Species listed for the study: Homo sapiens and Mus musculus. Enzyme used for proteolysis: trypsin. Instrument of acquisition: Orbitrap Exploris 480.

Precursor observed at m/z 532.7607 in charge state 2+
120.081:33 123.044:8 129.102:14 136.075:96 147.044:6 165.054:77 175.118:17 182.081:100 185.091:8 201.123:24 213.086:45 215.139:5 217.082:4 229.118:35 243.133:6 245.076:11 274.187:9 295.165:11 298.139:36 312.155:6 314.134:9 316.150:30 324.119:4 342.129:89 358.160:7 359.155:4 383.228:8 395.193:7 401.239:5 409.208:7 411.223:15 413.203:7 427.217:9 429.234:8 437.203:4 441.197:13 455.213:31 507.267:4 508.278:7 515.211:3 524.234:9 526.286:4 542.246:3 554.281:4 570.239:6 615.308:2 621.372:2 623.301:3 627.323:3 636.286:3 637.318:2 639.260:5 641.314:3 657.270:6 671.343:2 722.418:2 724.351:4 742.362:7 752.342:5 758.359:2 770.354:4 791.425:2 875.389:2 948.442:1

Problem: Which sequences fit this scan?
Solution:
1. VESLPDELY, probability 0.99

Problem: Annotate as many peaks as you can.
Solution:
imm Y: 136.075
y1: 182.081
int(PD-CO): 185.091
a2: 201.123
int(PD): 213.086
int(EL-CO): 215.139
int(ES): 217.082
b2: 229.118
int(EL): 243.133
int(DE): 245.076
y2: 295.165
b3-H2O: 298.139
b3: 316.150
int(PDE-H2O): 324.119
int(PDE): 342.129
int(DEL): 358.160
a4: 401.239
b4-H2O: 411.223
int(SLPD): 413.203
int(ESLP): 427.217
b4: 429.234
int(LPDE): 455.213
b5-H2O: 508.278
b5: 526.286
b6-H2O: 623.301
y5: 636.286
b6: 641.314
a7: 742.362
b7-H2O: 752.342
b7: 770.354

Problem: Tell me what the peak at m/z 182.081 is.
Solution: m/z 182.081 is identified as y1, representing the last residue (Y), charge 1+.

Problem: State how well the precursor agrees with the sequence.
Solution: The error is -0.5 ppm relative to the theoretical m/z of 532.7610.

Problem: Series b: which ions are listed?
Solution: b2, b3, b4, b5, b6 and b7.